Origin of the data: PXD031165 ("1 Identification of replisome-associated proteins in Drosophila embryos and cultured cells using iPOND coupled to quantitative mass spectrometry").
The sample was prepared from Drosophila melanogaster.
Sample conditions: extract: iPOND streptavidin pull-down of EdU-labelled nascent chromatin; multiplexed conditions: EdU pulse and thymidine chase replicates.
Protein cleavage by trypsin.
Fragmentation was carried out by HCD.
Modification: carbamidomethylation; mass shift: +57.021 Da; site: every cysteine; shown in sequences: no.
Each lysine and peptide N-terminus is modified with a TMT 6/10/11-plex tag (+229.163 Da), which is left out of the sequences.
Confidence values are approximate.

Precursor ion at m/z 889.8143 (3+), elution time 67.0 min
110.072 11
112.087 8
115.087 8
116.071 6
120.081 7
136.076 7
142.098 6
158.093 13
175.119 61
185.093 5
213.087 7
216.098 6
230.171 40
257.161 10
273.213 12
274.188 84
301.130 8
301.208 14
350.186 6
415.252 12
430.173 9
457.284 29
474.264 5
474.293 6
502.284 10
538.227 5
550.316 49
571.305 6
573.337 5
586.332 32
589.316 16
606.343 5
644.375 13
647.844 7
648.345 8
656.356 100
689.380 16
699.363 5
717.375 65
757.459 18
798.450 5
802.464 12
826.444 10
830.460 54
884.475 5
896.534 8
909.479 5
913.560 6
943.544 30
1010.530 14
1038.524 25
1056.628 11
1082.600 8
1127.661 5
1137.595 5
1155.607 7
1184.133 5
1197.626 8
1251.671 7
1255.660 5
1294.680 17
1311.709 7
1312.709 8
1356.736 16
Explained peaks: Imm-R-NH3 (112.087), y1-NH3 (158.093), y1 (175.119), int. DP-CO (185.093), int. DP (213.087), int. SQ (216.098), cleaved tag (230.171), y2-NH3 (257.161), a1 (273.213), y2 (274.188), b1 (301.208), b2 (415.252), y8^2+ (457.284), y4 (474.264), a3 (474.293), b3 (502.284), y10^2+ (550.316), b4-H2O (571.305), y5 (573.337), b4 (589.316), y6 (644.375), y12-NH3^2+ (647.844), y12-NH3^2+ isotope (648.345), y12^2+ (656.356), a5 (689.380), b5-H2O (699.363), b5 (717.375), y7 (757.459), a6 (802.464), b6 (830.460), y8-NH3 (896.534), y8 (913.560), b7 (943.544), b8 (1056.628), y10-NH3 (1082.600), b9 (1127.661), b21^2+ (1197.626), y12-NH3 (1294.680), y12 (1311.709), y12 isotope (1312.709), b11 (1356.736)
Assignment: ANSSQIILANDPDADRLAVAEVR
Chance of being right: 0.99
Modified residues: only the fixed ones
Monoisotopic mass: 2666.4190 Da
Matched intensity: 80%
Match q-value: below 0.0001
From protein: AT28824p (Pgm2a, Q86NU8)
Residues: 338-360